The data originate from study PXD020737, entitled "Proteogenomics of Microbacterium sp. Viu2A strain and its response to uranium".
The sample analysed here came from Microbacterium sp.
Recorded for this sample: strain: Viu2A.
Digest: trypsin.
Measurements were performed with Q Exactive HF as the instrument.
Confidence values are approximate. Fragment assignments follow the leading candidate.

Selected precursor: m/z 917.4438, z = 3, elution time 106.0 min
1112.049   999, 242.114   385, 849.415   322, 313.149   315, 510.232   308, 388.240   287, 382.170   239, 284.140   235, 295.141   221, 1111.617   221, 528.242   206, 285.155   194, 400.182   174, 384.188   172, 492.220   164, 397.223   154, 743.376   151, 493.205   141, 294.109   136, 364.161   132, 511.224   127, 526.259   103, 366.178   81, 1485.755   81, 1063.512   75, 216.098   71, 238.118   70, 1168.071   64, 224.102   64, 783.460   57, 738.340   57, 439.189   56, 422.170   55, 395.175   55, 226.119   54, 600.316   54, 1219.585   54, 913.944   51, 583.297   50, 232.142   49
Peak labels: y2 232.142, y3 388.240, y5 600.316, y10 1111.617, y13 1485.755, y13 2+ 743.376, y15 2+ 849.415, y16 2+ 913.944, y18 2+ 1063.512, y19 2+ 1112.049, y21 2+ 1219.585, b3 242.114, b4 313.149, b5 400.182, b6 528.242, y5-NH3 583.297, b3-H2O 224.102, b4-H2O 295.141, b5-H2O 382.170, b6-H2O 510.232, b6-NH3 511.224, a4 285.155, int SQ 216.098, int QP 226.119, int PW 284.140, int PASQ 384.188, int PWL 397.223, int PWLEPD 738.340
Rank 1: SGPASQPWLEPDVC[Carbamidomethyl]DVIGELPDRGR (near certain, 99%)
Modified residues: carbamidomethylation on C14 | Formula: C118H184N34O40S | Theoretical neutral mass: 2749.3130 Da | Error: -1.2 ppm | Share of listed intensity explained: 83% | Bond coverage: 12 of 24 | Precursor neutral mass: 2749.310 Da | Residues the ladder does not order: S1-P3, W8-L9, P11-D12, V13-D15, V16-L20, P21-D22, G24-R25